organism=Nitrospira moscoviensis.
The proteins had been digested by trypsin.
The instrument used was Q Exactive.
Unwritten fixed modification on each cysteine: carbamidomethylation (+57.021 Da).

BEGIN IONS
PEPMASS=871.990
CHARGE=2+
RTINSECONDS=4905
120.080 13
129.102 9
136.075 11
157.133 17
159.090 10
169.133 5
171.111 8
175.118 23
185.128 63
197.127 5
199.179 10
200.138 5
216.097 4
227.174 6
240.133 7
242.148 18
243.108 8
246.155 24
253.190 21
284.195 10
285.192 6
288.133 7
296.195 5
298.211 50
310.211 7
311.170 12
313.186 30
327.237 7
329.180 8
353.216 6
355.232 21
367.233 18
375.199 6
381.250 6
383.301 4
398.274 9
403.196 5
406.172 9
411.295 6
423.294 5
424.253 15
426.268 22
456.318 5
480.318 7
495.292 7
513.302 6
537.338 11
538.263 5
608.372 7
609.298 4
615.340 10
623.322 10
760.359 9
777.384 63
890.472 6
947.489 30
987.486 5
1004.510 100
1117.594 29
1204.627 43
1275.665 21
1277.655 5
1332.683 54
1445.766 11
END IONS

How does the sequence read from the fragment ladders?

Converting the precursor at m/z 871.990 (2+) to neutral mass gives 1741.965 Da.

Reading from the C-terminal end, the y series starts at water plus a proton (19.018):
y1 175.118: +156.100 = R
y2 246.155: +71.037 = A
y3 375.199: +129.044 = E
y4 538.263: +163.064 = Y
y5 609.298: +71.035 = A
y7 777.384: +168.086 = a gap that could be A + P
y8 890.472: +113.088 = L/I
y9 947.489: +57.017 = G
y10 1004.510: +57.021 = G
y11 1117.594: +113.084 = L/I
y12 1204.627: +87.033 = S
y13 1275.665: +71.038 = A
y14 1332.683: +57.018 = G
y15 1445.766: +113.083 = L/I
Beyond the last y ion, up to the whole peptide (MH+): 297.21 = a gap that this step does not resolve

b ladder, starting at 1.007 for a proton, read from the N-terminus:
b2 185.128: +184.121 = a gap that could be A + L/I
b3 298.211: +113.083 = L/I
b4 411.295: +113.084 = L/I

What the steps support is <184.121>LLGASLGGL<168.086>AYEAR; they leave the rest open. L is written for L/I.

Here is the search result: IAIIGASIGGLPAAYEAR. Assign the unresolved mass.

184.121 Da is IA, whose residues add up to 184.121.
168.086 Da is PA, whose residues add up to 168.090.
Whole peptide: calculated 1741.973 Da, measured 1741.965.

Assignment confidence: 0.99
Identified fragments: {"y1 +R": 175.12, "y2 +A": 246.16, "y3 +E": 375.20, "y4 +Y": 538.26, "y5 +A": 609.30, "y7 +PA": 777.38, "y8 +L": 890.47, "y9 +G": 947.49, "y10 +G": 1004.51, "y11 +I": 1117.59, "y12 +S": 1204.63, "y13 +A": 1275.67, "y14 +G": 1332.68, "y15 +I": 1445.77, "b2 +IA": 185.13, "b3 +I": 298.21, "b4 +I": 411.30, "y7-NH3": 760.36, "y10-NH3": 987.49, "b7-H2O": 608.37, "a2": 157.13, "a4": 383.30, "int(IG)": 171.11, "int(II-CO)": 199.18, "int(GAS)": 216.10, "int(II)": 227.17, "int(PAA)": 240.13, "int(IGA)": 242.15, "int(IIG)": 284.20, "int(IGAS)": 329.18, "int(LPAA)": 353.22, "int(AIIG)": 355.23, "int(PAAY)": 403.20, "imm(Y)": 136.08}